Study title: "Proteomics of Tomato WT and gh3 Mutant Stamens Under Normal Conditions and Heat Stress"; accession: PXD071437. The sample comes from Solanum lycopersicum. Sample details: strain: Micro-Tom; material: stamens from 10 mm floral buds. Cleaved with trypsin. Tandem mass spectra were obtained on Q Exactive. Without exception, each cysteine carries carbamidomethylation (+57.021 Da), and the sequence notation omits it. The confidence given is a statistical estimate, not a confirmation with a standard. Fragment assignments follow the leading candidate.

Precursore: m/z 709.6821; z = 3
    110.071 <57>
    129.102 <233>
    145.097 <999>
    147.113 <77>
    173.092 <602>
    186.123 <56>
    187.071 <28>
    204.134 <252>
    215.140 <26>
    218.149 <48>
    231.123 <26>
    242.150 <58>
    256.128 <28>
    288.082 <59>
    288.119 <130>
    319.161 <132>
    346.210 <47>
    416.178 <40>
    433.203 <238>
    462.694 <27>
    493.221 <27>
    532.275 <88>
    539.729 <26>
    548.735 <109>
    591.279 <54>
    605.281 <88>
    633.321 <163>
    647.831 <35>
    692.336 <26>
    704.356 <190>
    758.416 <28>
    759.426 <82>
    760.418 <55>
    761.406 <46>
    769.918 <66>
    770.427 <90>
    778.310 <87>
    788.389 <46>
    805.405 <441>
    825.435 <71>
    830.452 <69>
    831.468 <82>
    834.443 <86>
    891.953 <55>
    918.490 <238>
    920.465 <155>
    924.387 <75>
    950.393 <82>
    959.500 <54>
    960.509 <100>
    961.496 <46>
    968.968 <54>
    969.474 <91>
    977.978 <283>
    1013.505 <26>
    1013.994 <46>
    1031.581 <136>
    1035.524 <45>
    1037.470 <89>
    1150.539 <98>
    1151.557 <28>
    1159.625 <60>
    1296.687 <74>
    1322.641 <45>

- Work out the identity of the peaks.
  y1 at 147.113, y2 at 204.134, y3 at 319.161, y4 at 433.203, y5 at 532.275, y6 at 633.321, y7 at 704.356, y8 at 805.405, y9 at 918.490, y10 at 1031.581, y11 at 1159.625, y12 at 1296.687, y15 2+ at 769.918, y16 2+ at 834.443, y17 2+ at 891.953, y18 2+ at 920.465, y19 2+ at 977.978, y20 2+ at 1013.505, b2 at 173.092, b3 at 288.119, b9 2+ at 416.178, b11 2+ at 548.735, b12 2+ at 605.281, b13 at 1322.641, y1-H2O at 129.102, y2-H2O at 186.123, y8-NH3 at 788.389, y15-NH3 2+ at 761.406, y16-H2O 2+ at 825.435, y19-H2O 2+ at 968.968, y19-NH3 2+ at 969.474, b10-H2O at 950.393, b11-H2O 2+ at 539.729, a2 at 145.097, internal-AD at 187.071, internal-IT at 215.140, internal-QL at 242.150, internal-DGD at 288.082, imm(H) at 110.071

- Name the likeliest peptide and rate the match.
  TADGDEGGKHQLITATVNDGK
Confidence: confident, 99%

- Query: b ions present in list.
  b2, b3, b9, b11, b12 and b13.

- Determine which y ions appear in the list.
  y1, y2, y3, y4, y5, y6, y7, y8, y9, y10, y11, y12, y15, y16, y17, y18, y19 and y20.

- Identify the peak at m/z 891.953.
  The peak at m/z 891.953 is y17 2+: the last 17 residues (DEGGKHQLITATVNDGK), charge 2+.